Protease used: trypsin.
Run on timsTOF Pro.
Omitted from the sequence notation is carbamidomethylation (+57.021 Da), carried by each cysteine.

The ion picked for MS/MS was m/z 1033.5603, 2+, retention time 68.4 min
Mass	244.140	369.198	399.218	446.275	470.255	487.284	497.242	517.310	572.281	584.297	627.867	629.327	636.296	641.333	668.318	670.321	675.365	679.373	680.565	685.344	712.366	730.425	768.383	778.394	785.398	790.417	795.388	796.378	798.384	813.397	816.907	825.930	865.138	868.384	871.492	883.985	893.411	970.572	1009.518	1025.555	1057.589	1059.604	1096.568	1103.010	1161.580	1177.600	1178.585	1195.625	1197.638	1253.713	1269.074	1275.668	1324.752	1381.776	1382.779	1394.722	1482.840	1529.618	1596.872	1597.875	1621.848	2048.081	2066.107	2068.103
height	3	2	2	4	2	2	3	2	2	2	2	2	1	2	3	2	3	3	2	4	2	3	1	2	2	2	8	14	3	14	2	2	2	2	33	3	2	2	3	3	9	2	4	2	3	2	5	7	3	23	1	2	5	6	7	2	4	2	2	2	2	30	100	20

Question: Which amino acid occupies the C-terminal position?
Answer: Arginine, written R.

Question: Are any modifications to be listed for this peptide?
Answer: No modifications to list.

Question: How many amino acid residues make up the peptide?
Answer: 22 amino acid residues.

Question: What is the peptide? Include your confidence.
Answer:
1. GLEVANTGAPVSVPVGTATLGR 99%

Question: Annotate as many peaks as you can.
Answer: b4 at 399.218 | y4 at 446.275 | b5 at 470.255 | y5 at 517.310 | b6 at 584.297 | b7-NH3 at 668.318 | y7 at 675.365 | b7 at 685.344 | y17-NH3 2+ at 790.417 | b9-H2O at 795.388 | b9-NH3 at 796.378 | b9 at 813.397 | y18-NH3 2+ at 825.930 | y9 at 871.492 | y19 2+ at 883.985 | y10 at 970.572 | b11 at 1009.518 | y11 at 1057.589 | b12 at 1096.568 | b13-H2O at 1177.600 | b13-NH3 at 1178.585 | b13 at 1195.625 | y13 at 1253.713 | b14-NH3 at 1275.668 | y14 at 1324.752 | y15 at 1381.776 | y15 13C at 1382.779 | y16 at 1482.840 | y17 at 1596.872 | y17 13C at 1597.875 | precursor at 2066.107

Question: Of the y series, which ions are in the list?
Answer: y4, y5, y7, y9, y10, y11, y13, y14, y15, y16, y17 and y19.

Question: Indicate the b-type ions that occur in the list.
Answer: b4, b5, b6, b7, b9, b11, b12 and b13.

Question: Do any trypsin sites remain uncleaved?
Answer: No.